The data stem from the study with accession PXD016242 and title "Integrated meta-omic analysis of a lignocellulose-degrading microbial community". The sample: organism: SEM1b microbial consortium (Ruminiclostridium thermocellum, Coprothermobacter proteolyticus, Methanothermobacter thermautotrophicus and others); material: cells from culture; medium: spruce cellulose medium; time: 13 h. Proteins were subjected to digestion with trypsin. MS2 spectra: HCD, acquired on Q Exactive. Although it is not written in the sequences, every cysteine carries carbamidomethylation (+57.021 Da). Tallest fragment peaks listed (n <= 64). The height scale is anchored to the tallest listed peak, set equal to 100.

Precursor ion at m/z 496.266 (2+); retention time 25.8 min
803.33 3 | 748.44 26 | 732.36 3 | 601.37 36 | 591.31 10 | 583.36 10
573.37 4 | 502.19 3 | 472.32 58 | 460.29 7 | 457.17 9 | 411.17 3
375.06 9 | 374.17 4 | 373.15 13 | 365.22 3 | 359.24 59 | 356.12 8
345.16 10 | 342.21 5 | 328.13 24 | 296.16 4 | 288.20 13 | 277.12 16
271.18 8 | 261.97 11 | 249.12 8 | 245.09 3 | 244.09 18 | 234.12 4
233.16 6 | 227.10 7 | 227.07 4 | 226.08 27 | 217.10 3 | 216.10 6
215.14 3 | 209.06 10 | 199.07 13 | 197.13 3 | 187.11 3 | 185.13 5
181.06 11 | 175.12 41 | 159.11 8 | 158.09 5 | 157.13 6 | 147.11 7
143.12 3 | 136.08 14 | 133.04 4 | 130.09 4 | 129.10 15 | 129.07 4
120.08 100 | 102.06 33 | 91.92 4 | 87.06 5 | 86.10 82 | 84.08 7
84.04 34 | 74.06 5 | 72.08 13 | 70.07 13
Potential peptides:
1. ENFEIALR [near certain, 99%]
Mods: none; Molecular formula: C44H70N12O14; Calculated monoisotopic mass: 990.5134 Da; Explained intensity: 69%; Backbone bonds with an ion: 6 of 7; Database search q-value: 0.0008; Organism: Acetivibrio thermocellus; Measured neutral mass: 990.517 Da
Peak assignments: 84.04 E-H2O immonium; 86.10 L/I immonium; 87.06 N immonium; 102.06 a1; 120.08 F immonium; 157.13 int IA-CO; 158.09 y1-NH3; 175.12 y1; 185.13 int IA; 216.10 a2; 226.08 b2-H2O; 227.07 b2-NH3; 244.09 b2; 249.12 int FE-CO; 271.18 y2-NH3; 277.12 int FE; 288.20 y2; 342.21 y3-NH3; 359.24 y3; 373.15 b3-H2O; 472.32 y4; 502.19 b4-H2O; 583.36 y5-H2O; 601.37 y5; 748.44 y6